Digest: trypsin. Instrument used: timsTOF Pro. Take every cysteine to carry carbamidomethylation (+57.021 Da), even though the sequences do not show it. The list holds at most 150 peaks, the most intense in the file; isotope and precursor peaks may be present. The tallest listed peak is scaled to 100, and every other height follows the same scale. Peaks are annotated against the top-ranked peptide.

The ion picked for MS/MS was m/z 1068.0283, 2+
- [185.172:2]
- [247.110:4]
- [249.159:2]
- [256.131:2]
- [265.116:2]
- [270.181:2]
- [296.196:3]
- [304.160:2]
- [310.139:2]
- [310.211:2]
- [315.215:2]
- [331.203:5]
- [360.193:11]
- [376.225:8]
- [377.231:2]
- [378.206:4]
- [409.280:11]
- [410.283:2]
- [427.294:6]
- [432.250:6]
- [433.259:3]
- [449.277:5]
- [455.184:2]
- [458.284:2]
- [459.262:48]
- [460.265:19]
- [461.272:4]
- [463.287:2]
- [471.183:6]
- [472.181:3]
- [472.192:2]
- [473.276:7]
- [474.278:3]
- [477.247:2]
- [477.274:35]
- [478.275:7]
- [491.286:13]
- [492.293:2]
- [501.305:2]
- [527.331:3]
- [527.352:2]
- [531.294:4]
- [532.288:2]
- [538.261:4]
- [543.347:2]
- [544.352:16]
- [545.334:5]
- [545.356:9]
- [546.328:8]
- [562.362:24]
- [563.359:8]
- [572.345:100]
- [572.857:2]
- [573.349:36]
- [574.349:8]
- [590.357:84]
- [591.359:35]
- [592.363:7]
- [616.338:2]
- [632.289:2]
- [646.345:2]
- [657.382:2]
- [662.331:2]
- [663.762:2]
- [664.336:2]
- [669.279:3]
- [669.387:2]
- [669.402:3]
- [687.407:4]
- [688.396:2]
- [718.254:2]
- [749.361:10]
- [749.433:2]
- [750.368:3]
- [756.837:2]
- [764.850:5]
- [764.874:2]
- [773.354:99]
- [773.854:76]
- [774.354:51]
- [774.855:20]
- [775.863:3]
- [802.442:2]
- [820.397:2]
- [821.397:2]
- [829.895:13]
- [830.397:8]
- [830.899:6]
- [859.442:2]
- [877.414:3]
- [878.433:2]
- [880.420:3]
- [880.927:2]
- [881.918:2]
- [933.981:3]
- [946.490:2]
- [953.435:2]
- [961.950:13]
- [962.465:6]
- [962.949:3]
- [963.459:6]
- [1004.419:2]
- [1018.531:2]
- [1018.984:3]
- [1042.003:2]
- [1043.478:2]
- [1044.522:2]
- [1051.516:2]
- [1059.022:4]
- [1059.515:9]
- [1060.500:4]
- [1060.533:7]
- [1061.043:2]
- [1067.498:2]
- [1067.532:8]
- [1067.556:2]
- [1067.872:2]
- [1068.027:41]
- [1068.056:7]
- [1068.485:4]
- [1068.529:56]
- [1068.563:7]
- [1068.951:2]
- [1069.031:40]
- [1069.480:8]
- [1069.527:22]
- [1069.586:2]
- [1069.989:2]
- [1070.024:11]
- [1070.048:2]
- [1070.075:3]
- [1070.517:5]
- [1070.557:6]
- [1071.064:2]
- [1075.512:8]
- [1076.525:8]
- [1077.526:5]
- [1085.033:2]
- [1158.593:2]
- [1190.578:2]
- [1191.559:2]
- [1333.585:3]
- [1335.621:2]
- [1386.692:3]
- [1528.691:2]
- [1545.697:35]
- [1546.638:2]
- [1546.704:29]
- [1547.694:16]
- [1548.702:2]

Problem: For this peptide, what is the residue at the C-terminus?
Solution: Arginine, R.

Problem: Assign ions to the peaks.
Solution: 304.160 (y2 +ER) | 531.294 (y4 +NL) | 662.331 (y5 +M) | 749.361 (y6 +S) | 820.397 (y7 +A) | 877.414 (y8 +G) | 1075.512 (y10 +PT) | 538.261 (y10^2) | 1545.697 (y15) | 773.354 (y15^2) | 829.895 (y16^2 +I) | 880.420 (y17^2 +T) | 961.950 (y18^2 +Y) | 376.225 (b3 +VLY) | 477.274 (b4 +T) | 590.357 (b5 +I) | 687.407 (b6 +P) | 802.442 (b7 +N(+0.98)) | 946.490 (b9 +GS) | 1060.533 (b10 +N) | 1386.692 (b14) | 1528.691 (y15-NH3) | 764.850 (y15-NH3^2) | 953.435 (y18-NH3^2) | 459.262 (b4-H2O) | 572.345 (b5-H2O) | 669.402 (b6-H2O) | 449.277 (a4) | 562.362 (a5) | 1059.022 (prec-H2O^2) | 1059.515 (prec-NH3^2) | 1068.027 (prec^2) | 256.131 (internal PTG) | 471.183 (internal PN(+0.98)GSN) | 491.286 (internal LYTI) | 377.231 (b3 13C) | 460.265 (b4-H2O 13C) | 461.272 (b4-H2O 13C2) | 478.275 (b4 13C) | 492.293 (internal LYTI 13C) | 573.349 (b5-H2O 13C) | 574.349 (b5-H2O 13C2) | 591.359 (b5 13C) | 592.363 (b5 13C2) | 750.368 (y6 13C) | 773.854 (y15^2 13C) | 774.354 (y15^2 13C2) | 774.855 (y15^2 13C3) | 830.397 (y16^2 13C) | 830.899 (y16^2 13C2) | 880.927 (y17^2 13C) | 1068.529 (prec^2 13C) | 1069.031 (prec^2 13C2) | 1069.527 (prec^2 13C3) | 1076.525 (y10 13C) | 1077.526 (y10 13C2) | 1546.704 (y15 13C) | 1547.694 (y15 13C2) | 1548.702 (y15 13C3)

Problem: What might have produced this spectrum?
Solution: VLYTIPN(+0.98)GSNPTGASMNLER
Probability: 95%
Other possibilities: nothing close

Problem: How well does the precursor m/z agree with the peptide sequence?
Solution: By calculation the m/z is 1068.0255, which means an error of +2.6 ppm.

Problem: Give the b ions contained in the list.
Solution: b3, b4, b5, b6, b7, b9, b10 and b14.